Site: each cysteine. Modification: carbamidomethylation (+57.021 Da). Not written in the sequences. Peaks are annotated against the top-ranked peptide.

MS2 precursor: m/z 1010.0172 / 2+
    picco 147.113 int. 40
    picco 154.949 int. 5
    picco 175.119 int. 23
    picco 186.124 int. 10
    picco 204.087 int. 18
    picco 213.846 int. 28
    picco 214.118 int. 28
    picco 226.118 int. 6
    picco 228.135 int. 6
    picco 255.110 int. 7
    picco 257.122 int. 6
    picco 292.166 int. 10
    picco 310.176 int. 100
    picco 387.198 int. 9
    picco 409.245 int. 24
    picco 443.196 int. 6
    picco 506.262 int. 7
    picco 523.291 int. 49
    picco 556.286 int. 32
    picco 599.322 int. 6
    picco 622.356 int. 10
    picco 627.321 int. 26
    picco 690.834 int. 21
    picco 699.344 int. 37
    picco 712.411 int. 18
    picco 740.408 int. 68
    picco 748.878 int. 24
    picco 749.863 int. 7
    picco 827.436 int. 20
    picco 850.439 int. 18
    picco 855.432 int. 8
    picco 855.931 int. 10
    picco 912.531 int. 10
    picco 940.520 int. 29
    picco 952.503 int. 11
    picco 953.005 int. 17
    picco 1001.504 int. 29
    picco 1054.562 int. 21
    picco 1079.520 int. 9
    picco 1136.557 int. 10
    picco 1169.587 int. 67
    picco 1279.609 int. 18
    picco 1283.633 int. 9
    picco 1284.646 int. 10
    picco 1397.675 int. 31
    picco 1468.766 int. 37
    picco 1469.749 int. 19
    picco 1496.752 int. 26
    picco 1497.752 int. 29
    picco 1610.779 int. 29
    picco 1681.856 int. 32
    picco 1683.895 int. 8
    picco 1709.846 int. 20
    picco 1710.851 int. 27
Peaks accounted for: 147.113 y1 +K | 310.176 y2 +Y | 409.245 y3 +V | 523.291 y4 +N | 622.356 y5 +V | 850.439 y7 +NN | 1079.520 y9 +ND | 1279.609 y11 +SL | 952.503 y17++ | 443.196 b4 | 556.286 b5 +L | 627.321 b6 +A | 740.408 b7 +L | 827.436 b8 +S | 940.520 b9 +L | 1054.562 b10 +N | 1169.587 b11 +D | 1283.633 b12 +N | 1397.675 b13 +N | 699.344 b13++ | 1496.752 b14 +V | 748.878 b14++ | 1610.779 b15 +N | 1709.846 b16 +V | 855.432 b16++ | 292.166 y2-H2O | 506.262 y4-NH3 | 255.110 b2-NH3 | 690.834 b13-NH3++ | 599.322 a6 | 712.411 a7 | 912.531 a9 | 1681.856 a16 | 1001.504 parent-NH3++ | 186.124 internal-NV-CO | 214.118 internal-NV | 228.135 internal-LN | 855.931 b16++ isotope | 953.005 y17++ isotope | 1284.646 b12 isotope | 1497.752 b14 isotope | 1710.851 b16 isotope
Putative peptide: DRNGLALSLNDNNVNVYK [99%]
PTMs: none; Calculated mass: 2018.0181 Da; Error: +0.9 ppm; Bonds covered: 15 of 17; Protein match: Actin-related protein 2/3 complex subunit (DPMN_024500, A0A9D4RBN6)

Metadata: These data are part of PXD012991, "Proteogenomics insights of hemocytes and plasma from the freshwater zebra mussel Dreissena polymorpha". The sample is from Dreissena polymorpha. The digesting enzyme was trypsin. MS used: Q Exactive.